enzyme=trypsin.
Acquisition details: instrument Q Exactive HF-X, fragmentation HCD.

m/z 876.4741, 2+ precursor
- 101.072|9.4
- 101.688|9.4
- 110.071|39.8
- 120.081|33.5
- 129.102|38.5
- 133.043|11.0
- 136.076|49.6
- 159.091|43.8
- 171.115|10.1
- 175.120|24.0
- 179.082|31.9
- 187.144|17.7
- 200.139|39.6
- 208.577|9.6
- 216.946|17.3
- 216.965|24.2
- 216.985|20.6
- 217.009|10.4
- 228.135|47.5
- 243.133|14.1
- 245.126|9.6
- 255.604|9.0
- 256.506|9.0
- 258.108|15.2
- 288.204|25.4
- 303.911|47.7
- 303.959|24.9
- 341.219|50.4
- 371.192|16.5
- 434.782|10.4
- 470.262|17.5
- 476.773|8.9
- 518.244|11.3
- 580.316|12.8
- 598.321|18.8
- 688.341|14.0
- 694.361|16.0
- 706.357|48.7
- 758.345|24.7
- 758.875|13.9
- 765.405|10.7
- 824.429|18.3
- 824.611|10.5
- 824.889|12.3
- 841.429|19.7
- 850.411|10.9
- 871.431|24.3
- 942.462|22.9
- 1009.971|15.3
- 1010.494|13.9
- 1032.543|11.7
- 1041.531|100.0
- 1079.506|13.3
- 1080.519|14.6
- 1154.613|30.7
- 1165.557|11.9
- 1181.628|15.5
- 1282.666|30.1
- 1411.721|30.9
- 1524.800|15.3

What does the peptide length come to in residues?
14 residues in total.

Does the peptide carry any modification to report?
No modifications to list.

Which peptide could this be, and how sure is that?
NLIEQIGLLYQEYR
Assignment confidence: secure
Other candidates: none found

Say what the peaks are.
175.120 y1+
758.345 y5+
871.431 y6+
1041.531 y8+
1154.613 y9+
1282.666 y10+
1411.721 y11+
706.357 y11++
1524.800 y12+
228.135 b2+
341.219 b3+
470.262 b4+
598.321 b5+
580.316 b5-H2O+
200.139 a2+
243.133 internal IE
258.108 internal EQ
371.192 internal IEQ
101.072 imm Q
136.076 imm Y

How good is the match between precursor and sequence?
The m/z calculates to 876.4700, so the error is +4.7 ppm.